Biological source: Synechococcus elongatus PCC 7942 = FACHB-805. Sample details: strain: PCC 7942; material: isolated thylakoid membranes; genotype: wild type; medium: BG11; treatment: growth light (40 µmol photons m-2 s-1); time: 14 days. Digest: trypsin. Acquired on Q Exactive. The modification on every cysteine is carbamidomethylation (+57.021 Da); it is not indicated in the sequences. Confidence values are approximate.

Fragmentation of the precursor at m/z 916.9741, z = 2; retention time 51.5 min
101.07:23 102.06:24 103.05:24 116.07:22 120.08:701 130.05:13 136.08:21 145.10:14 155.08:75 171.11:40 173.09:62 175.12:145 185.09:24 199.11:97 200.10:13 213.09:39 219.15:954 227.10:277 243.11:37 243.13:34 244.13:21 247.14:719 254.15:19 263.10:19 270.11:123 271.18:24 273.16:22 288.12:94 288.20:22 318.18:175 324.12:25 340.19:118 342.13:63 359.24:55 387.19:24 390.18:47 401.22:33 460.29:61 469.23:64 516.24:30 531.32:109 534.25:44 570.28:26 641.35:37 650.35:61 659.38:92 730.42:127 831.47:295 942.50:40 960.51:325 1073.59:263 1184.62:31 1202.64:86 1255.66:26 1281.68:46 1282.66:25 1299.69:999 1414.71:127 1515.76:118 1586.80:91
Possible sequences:
#1 FVATDPELETAQATALR | 99%
Elemental formula: C80H129N21O28
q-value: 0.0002
Protein match: Outer membrane protein (Synpcc7942_0620, Q31QL7)
Protein's organism: Synechococcus elongatus
Ions assigned:
101.07 imm Q
102.06 imm E
120.08 imm F
145.10 int(AT-CO)
155.08 int(AT-H2O)
171.11 int(VA)
173.09 int(AT)
175.12 y1
185.09 int(DP-CO)
199.11 int(PE-CO)
200.10 int(AQ)
213.09 int(DP)
219.15 a2
227.10 int(PE)
243.13 int(EL)
244.13 int(ATA)
247.14 b2
270.11 int(ATD-H2O)
271.18 y2-NH3
288.12 int(ATD)
288.20 y2
318.18 b3
324.12 int(DPE-H2O)
340.19 int(PEL)
342.13 int(DPE)
359.24 y3
387.19 int(VATD)
401.22 b4-H2O
460.29 y4
469.23 int(PELE)
516.24 b5-H2O
531.32 y5
534.25 b5
570.28 int(PELET)
641.35 y12-H2O(2+)
650.35 y12(2+)
659.38 y6
730.42 y7
831.47 y8
942.50 y9-H2O
960.51 y9
1073.59 y10
1184.62 y11-H2O
1202.64 y11
1281.68 y12-H2O
1282.66 y12-NH3
1299.69 y12
1414.71 y13
1515.76 y14
1586.80 y15